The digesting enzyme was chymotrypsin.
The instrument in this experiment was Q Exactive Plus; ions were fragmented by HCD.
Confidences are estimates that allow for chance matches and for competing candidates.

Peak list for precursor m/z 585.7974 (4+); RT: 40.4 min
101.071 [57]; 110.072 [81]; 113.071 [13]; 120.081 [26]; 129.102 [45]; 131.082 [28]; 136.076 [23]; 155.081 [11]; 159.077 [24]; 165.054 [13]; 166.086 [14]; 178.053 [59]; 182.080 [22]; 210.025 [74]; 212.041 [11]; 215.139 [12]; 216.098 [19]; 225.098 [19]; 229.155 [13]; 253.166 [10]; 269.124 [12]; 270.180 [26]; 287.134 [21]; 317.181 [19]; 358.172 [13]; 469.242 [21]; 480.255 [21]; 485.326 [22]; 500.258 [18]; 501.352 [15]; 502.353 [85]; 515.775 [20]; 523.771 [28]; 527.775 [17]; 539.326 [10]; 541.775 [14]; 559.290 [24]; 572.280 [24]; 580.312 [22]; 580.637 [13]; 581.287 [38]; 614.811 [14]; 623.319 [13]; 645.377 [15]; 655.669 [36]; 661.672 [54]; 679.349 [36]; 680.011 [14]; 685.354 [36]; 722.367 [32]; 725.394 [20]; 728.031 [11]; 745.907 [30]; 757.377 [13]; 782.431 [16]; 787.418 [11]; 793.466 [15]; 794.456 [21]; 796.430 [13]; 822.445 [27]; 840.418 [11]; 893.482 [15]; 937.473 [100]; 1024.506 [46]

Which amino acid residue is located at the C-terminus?
Residue: leucine or isoleucine (L/I).

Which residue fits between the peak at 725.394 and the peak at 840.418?
Delta = 115.024; match: aspartate (D) (residue mass 115.027).

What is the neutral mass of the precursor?
The m/z less the proton mass (1.00728), all multiplied by 4, is 2339.160 Da.

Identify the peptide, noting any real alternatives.
ASQAPSRSPTPVHSPDADRPGPL
Estimated confidence: firm, 99%
Alternative assignments: none in contention

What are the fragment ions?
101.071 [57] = imm(Q); 110.072 [81] = imm(H); 113.071 [13] = unknown; 120.081 [26] = unknown; 129.102 [45] = unknown; 131.082 [28] = a2; 136.076 [23] = unknown; 155.081 [11] = unknown; 159.077 [24] = b2; 165.054 [13] = unknown; 166.086 [14] = unknown; 178.053 [59] = unknown; 182.080 [22] = unknown; 210.025 [74] = unknown; 212.041 [11] = unknown; 215.139 [12] = unknown; 216.098 [19] = unknown; 225.098 [19] = unknown; 229.155 [13] = y2; 253.166 [10] = unknown; 269.124 [12] = b3-H2O; 270.180 [26] = unknown; 287.134 [21] = b3; 317.181 [19] = unknown; 358.172 [13] = b4; 469.242 [21] = y9²⁺; 480.255 [21] = unknown; 485.326 [22] = unknown; 500.258 [18] = unknown; 501.352 [15] = unknown; 502.353 [85] = unknown; 515.775 [20] = unknown; 523.771 [28] = unknown; 527.775 [17] = unknown; 539.326 [10] = y5; 541.775 [14] = unknown; 559.290 [24] = unknown; 572.280 [24] = y11-H2O²⁺; 580.312 [22] = unknown; 580.637 [13] = unknown; 581.287 [38] = y11²⁺; 614.811 [14] = unknown; 623.319 [13] = unknown; 645.377 [15] = unknown; 655.669 [36] = unknown; 661.672 [54] = y19³⁺; 679.349 [36] = y13²⁺; 680.011 [14] = unknown; 685.354 [36] = y20³⁺; 722.367 [32] = unknown; 725.394 [20] = y7; 728.031 [11] = y21³⁺; 745.907 [30] = unknown; 757.377 [13] = unknown; 782.431 [16] = unknown; 787.418 [11] = unknown; 793.466 [15] = unknown; 794.456 [21] = unknown; 796.430 [13] = unknown; 822.445 [27] = unknown; 840.418 [11] = y8; 893.482 [15] = unknown; 937.473 [100] = y9; 1024.506 [46] = y10

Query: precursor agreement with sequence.
By calculation the m/z is 585.7977, which means an error of -0.6 ppm.